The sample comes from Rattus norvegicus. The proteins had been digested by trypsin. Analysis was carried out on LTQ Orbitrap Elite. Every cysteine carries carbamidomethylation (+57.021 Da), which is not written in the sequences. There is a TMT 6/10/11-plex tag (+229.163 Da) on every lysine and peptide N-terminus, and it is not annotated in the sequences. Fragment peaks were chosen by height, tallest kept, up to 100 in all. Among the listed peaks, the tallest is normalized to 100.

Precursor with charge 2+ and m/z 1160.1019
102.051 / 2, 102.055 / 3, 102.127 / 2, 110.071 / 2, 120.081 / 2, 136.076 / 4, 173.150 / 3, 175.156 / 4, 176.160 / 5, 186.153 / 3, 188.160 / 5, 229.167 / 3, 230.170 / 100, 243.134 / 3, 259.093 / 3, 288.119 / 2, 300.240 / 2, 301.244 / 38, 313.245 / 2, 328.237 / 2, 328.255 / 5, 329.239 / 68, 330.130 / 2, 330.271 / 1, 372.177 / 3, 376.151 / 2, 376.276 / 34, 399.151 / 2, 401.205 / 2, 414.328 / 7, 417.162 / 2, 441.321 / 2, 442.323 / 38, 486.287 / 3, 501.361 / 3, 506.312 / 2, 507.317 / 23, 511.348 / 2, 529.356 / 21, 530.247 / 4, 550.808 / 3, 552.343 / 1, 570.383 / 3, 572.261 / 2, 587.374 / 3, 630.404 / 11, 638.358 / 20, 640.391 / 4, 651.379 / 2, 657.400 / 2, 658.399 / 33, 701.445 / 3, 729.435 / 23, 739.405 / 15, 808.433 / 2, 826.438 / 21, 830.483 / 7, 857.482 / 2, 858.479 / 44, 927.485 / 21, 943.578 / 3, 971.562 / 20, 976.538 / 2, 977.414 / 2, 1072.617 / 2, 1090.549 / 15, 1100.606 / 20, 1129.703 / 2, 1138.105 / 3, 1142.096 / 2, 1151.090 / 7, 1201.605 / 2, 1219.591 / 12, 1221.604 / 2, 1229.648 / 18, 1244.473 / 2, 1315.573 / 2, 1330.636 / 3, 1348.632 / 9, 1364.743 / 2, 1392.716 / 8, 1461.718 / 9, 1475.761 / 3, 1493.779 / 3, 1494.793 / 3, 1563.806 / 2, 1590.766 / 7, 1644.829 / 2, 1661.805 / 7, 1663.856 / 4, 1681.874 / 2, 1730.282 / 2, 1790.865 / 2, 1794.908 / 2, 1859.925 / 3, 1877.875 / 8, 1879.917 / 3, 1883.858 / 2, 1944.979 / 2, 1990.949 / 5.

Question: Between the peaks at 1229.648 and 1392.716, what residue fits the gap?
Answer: Gap 163.068: tyrosine (Y), residue mass 163.063.

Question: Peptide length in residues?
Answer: Number of residues: 16.

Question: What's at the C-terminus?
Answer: K (lysine).

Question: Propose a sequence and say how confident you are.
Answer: {"VISEAELEEYTSTMMK": "99%"}

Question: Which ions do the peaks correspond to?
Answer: 230.170 -> intact tag, 329.239 -> b1, 858.479 -> b6, 301.244 -> a1, 442.323 -> b2, 376.276 -> y1, 658.399 -> b4, 507.317 -> y2, 729.435 -> b5, 826.438 -> y5, 927.485 -> y6, 529.356 -> b3, 638.358 -> y3, 1100.606 -> b8, 971.562 -> b7, 1229.648 -> b9, 1090.549 -> y7, 739.405 -> y4, 1219.591 -> y8, 630.404 -> a4, 1461.718 -> y10, 1348.632 -> y9, 1392.716 -> b10, 1877.875 -> y14, 1661.805 -> y12, 414.328 -> a2, 1590.766 -> y11, 1151.090 -> prec-18^2, 830.483 -> a6, 1990.949 -> y15, 136.076 -> Y immonium, 640.391 -> b4-18, 102.055 -> E immonium, 501.361 -> a3, 372.177 -> ELE internal, 259.093 -> EE internal, 243.134 -> EL internal, 701.445 -> a5, 1475.761 -> b11-18, 288.119 -> SEA internal, 417.162 -> SEAE internal, 1072.617 -> a8, 330.130 -> EAE internal, 808.433 -> y5-18, 511.348 -> b3-18, 401.205 -> ISEA internal

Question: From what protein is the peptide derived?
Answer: Secretagogin (Scgn, F1LN07), residues 144 to 159.

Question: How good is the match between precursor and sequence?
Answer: Theoretical m/z = 1160.0968, thus error = +4.4 ppm.

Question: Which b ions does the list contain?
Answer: b1, b2, b3, b4, b5, b6, b7, b8, b9 and b10.

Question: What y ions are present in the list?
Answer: y1, y2, y3, y4, y5, y6, y7, y8, y9, y10, y11, y12, y14 and y15.